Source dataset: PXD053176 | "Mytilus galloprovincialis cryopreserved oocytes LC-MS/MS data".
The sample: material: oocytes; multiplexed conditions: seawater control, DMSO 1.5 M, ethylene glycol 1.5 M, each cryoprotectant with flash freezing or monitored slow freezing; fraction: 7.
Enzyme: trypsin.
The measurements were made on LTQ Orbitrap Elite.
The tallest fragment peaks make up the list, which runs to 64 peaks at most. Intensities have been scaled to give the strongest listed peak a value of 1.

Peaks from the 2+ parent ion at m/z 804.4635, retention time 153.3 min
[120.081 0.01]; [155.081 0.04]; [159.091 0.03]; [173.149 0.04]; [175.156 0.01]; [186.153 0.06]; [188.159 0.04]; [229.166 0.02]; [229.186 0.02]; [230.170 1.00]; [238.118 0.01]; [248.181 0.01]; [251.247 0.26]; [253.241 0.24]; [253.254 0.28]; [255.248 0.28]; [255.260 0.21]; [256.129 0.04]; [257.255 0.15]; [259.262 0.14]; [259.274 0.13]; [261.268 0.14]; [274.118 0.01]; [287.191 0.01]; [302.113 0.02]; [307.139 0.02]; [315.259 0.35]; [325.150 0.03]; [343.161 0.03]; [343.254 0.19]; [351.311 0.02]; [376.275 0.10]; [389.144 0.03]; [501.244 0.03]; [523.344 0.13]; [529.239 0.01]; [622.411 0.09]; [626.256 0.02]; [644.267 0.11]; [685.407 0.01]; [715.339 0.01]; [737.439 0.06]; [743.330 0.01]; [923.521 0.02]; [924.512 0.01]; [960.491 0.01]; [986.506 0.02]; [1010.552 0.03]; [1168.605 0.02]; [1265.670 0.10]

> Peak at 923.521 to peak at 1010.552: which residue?
Gap: 87.031 | Match: serine (S) | Residue mass: 87.032

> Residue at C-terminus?
Lysine [K].

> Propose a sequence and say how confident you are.
* [TMT6plex]-IPGTSWDVFK[TMT6plex] | secure

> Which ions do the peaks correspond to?
376.275: y1 | 523.344: y2 | 622.411: y3 | 737.439: y4 | 923.521: y5 | 1010.552: y6 | 1265.670: y9 | 343.254: b1 | 685.407: b5 | 986.506: b7 | 315.259: a1 | 238.118: int PGT-H2O | 256.129: int PGT | 343.161: int PGTS | 389.144: int SWD | 529.239: int PGTSW | 644.267: int PGTSWD | 120.081: immonium F | 159.091: immonium W | 230.170: whole tag

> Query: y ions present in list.
y1, y2, y3, y4, y5, y6 and y9.

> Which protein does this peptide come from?
Serine incorporator (MGAL_10B056563, A0A8B6DYQ7), residues 75 to 84.